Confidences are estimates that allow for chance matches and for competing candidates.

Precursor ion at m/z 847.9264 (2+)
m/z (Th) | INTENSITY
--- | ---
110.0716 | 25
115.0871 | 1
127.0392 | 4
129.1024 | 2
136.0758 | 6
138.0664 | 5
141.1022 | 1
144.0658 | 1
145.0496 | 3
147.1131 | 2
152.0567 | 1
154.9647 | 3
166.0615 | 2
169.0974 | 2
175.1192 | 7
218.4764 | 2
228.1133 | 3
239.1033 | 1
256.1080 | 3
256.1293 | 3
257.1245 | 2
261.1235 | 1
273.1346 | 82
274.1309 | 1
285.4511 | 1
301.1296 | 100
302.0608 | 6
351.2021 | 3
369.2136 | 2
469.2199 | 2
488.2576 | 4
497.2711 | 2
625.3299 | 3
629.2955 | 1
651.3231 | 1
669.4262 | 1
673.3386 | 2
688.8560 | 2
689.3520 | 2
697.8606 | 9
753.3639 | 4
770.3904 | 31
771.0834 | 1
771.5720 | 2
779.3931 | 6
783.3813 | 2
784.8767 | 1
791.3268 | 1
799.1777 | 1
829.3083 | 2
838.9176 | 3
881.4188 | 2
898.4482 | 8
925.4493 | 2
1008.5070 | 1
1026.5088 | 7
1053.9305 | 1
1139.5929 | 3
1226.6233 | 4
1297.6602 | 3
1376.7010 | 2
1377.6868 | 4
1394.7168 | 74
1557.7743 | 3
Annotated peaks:
110.0716 → Imm-H
136.0758 → Imm-Y
141.1022 → int PA-CO
169.0974 → int PA
175.1192 → y1
256.1293 → int PAS
257.1245 → int QQ
261.1235 → int YP
273.1346 → a2
301.1296 → b2
369.2136 → int PASL
469.2199 → b4
488.2576 → y4
497.2711 → int PASLQ
625.3299 → int PASLQQ
651.3231 → b6-H2O
673.3386 → y6
688.8560 → y13-H2O++
689.3520 → y13-NH3++
697.8606 → y13++
753.3639 → y7-NH3
770.3904 → y7
779.3931 → y14++
838.9176 → precursor-H2O++
881.4188 → y8-NH3
898.4482 → y8
925.4493 → b8
1026.5088 → y9
1139.5929 → y10
1226.6233 → y11
1297.6602 → y12
1376.7010 → y13-H2O
1377.6868 → y13-NH3
1394.7168 → y13
1557.7743 → y14
Ranking:
* HYPASLQQPGQGQQR, probability 0.99
Calculated mass: 1693.8285 Da; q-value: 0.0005; Measured neutral mass: 1693.838 Da; Residues the ladder does not order: G10-Q11, G12-Q14

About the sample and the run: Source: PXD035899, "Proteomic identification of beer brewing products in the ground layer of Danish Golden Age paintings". Digestion was done with trypsin. Fragmentation by HCD; spectra measured on Q Exactive HF.